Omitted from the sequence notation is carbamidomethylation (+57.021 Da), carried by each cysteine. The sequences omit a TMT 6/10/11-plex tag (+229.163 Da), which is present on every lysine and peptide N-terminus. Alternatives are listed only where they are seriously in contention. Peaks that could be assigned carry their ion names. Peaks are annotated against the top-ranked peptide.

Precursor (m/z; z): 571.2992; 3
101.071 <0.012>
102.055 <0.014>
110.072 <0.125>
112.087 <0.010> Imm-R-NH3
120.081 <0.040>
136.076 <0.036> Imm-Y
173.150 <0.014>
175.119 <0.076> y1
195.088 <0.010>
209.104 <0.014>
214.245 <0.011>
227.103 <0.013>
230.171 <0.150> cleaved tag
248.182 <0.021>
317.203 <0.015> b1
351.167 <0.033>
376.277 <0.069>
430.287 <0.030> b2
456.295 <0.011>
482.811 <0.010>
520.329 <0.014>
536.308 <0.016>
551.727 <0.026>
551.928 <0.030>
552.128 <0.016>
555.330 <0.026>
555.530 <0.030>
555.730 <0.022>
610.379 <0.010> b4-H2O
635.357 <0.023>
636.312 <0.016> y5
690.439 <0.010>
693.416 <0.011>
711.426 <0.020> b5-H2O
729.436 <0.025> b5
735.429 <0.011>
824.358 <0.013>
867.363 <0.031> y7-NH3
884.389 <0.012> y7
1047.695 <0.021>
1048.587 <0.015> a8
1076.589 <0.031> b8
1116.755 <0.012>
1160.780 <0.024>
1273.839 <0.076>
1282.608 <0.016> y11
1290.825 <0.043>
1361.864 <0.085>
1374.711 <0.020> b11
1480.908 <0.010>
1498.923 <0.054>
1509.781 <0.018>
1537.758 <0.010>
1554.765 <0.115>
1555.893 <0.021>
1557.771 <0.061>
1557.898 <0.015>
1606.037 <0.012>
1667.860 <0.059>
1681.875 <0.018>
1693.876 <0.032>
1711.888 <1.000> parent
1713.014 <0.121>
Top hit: SLPTTVPESPNYR, carrying a sodium ion in place of a proton (+21.982 Da) at an undetermined site
Conf.: 40%
Observed mass: 1710.876 Da

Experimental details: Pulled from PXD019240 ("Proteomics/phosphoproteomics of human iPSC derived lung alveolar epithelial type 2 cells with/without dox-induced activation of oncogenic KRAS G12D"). The material is from Homo sapiens. Experimental condition: strain: iPSC line with NKX2-1 GFP and SFTPC tdTomato reporters; material: iPSC-derived alveolar epithelial type 2 cells; genotype: doxycycline-inducible KRAS G12D in AAVS1; extract: whole proteome; tmt mix: doxycycline vs vehicle. Proteins were cut into peptides with trypsin. Acquisition instrument: Q Exactive HF-X. Fragments with a clear isotope pattern were recalculated as singly charged ions.